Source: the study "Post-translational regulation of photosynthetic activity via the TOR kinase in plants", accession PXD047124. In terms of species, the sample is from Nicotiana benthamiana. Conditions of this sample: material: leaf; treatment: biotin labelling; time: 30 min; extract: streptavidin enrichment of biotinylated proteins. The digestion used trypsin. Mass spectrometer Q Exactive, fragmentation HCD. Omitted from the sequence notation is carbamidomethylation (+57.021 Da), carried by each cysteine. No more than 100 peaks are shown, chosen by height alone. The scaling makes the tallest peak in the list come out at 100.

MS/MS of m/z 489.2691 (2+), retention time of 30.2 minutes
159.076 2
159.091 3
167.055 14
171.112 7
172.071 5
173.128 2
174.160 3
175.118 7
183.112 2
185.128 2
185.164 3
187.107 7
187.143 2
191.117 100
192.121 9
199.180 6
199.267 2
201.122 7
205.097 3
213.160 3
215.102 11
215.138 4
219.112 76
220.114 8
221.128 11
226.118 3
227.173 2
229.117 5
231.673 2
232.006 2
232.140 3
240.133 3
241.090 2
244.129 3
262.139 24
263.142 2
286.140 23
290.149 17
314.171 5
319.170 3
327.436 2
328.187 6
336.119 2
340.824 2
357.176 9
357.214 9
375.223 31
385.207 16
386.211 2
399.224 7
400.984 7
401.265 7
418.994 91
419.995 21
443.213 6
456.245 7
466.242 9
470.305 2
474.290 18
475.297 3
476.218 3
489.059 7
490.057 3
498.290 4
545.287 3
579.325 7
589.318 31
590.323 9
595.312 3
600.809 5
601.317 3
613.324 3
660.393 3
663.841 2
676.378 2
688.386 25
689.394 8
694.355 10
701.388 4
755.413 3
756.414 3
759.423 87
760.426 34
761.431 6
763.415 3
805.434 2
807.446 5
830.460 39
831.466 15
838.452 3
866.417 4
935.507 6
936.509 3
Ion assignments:
171.112: int. AV
185.164: int. VL-CO
187.107: int. VD-CO
191.117: a2
192.121: a2 M+1
201.122: int. LD-CO
213.160: int. VL
215.102: int. VD
219.112: b2
220.114: b2 M+1
229.117: int. LD
244.129: y2-H2O
262.139: y2
263.142: y2 M+1
286.140: int. AVD
290.149: b3
314.171: int. VDV
328.187: int. DVL
357.176: int. AAVD
357.214: y3-H2O
375.223: y3
385.207: int. AVDV
386.211: int. AVDV M+1
443.213: int. DVLD
474.290: y4
475.297: y4 M+1
589.318: y5
590.323: y5 M+1
688.386: y6
689.394: y6 M+1
759.423: y7
760.426: y7 M+1
761.431: y7 M+2
830.460: y8
831.466: y8 M+1
ID: FAAVDVLDK (99%)
Mods: none
Precursor mass error: +0.7 ppm
Share of listed intensity explained: 66%
Precursor neutral mass: 976.524 Da
Specificity: one end was not made by the enzyme
Order not shown by the fragments: D8-K9